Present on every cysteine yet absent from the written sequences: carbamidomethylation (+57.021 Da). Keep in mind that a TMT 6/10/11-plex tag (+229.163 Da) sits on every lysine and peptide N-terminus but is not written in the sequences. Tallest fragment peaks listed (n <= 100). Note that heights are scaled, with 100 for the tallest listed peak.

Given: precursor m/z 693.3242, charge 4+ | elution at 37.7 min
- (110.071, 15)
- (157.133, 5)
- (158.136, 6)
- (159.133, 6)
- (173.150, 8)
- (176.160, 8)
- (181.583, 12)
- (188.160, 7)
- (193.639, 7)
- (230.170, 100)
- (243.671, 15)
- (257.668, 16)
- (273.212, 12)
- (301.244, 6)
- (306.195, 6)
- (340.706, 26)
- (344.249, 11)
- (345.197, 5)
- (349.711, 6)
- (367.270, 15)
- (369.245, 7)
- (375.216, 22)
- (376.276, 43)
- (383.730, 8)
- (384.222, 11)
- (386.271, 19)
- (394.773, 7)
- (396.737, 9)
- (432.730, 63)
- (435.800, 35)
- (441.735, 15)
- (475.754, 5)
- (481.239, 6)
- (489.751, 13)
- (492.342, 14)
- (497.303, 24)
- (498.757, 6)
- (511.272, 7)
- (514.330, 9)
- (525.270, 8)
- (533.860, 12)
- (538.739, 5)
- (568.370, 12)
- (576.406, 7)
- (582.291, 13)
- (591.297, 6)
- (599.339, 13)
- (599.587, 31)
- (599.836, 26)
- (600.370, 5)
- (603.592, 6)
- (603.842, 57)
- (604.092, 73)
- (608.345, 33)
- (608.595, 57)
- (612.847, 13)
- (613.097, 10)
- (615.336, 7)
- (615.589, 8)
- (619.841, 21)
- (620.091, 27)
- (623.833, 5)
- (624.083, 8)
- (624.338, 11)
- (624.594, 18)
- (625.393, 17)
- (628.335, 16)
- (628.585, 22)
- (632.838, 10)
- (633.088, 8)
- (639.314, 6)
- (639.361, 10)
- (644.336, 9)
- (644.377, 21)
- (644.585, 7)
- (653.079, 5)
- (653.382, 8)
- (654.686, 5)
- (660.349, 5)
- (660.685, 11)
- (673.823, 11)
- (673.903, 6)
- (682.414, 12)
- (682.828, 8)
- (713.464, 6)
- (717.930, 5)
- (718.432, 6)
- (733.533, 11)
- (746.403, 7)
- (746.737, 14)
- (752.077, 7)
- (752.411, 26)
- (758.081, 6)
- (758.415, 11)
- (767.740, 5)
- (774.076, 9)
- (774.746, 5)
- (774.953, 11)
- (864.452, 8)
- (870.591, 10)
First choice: unknown

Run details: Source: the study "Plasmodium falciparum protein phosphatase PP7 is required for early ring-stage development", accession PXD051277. Source species: Plasmodium falciparum 3D7. The study examines the role of the calcium-dependent phosphatase PP7 in asexual blood-stage Plasmodium falciparum using a rapamycin-inducible DiCre gene disruption line. Schizonts from vehicle (DMSO) and rapamycin-treated PP7-HA:loxP parasites (five replicates each) were pooled into one TMT10plex set for phosphoproteomics, so each run mixes both conditions. Sample conditions: strain: 3D7 DiCre PP7-HA:loxP; material: schizonts (saponin-lysed parasite pellet); medium: RPMI 1640 with Albumax II in human erythrocytes; extract: SMOAC phosphopeptide enrichment, basic reversed-phase fractionation; tmt channels: vehicle (DMSO) vs rapamycin-induced PP7 disruption, 5 each; fraction: fraction 4. For digestion, trypsin was used. Instrument: Orbitrap Eclipse, HCD.